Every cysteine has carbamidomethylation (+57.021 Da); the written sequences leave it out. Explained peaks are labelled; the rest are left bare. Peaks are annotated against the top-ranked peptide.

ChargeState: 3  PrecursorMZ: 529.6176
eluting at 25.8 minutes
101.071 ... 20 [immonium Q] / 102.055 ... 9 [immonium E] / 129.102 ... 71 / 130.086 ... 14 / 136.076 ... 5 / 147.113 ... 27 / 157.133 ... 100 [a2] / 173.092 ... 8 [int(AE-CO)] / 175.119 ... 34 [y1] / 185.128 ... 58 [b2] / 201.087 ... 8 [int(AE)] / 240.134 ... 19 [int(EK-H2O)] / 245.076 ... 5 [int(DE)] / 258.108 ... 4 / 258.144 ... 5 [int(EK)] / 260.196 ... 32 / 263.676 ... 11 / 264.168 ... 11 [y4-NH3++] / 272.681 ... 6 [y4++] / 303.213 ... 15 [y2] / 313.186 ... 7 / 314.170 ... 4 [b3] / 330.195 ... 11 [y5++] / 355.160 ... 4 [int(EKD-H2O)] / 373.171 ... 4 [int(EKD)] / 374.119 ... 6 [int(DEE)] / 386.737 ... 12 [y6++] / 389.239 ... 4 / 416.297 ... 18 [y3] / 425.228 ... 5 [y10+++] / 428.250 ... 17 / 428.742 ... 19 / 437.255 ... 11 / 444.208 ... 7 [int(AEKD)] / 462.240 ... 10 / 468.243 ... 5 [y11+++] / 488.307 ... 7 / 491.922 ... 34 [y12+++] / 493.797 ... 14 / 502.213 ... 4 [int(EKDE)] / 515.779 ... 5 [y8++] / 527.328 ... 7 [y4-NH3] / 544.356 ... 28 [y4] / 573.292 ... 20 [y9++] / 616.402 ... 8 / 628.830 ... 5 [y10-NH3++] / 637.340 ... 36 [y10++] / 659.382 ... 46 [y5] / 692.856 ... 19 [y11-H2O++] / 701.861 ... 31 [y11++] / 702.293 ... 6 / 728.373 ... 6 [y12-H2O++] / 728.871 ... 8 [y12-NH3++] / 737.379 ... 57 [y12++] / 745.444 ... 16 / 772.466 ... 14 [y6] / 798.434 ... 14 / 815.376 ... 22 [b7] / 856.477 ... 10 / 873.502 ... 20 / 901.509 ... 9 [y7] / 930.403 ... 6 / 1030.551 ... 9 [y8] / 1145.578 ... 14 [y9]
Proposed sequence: IAEKDEELDQLKR
Estimated confidence: 50%
Next best: IAEKDEEIDQLKR (50%)
Leucine and isoleucine cannot be told apart here.
Measured neutral mass: 1585.831 Da

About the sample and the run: The biological source of the sample is Homo sapiens. The sample: method: strong cation exchange fractionation; extract: strong cation exchange peptide fraction; fraction: SCX fraction 4. Protease: trypsin. Fragmentation by HCD.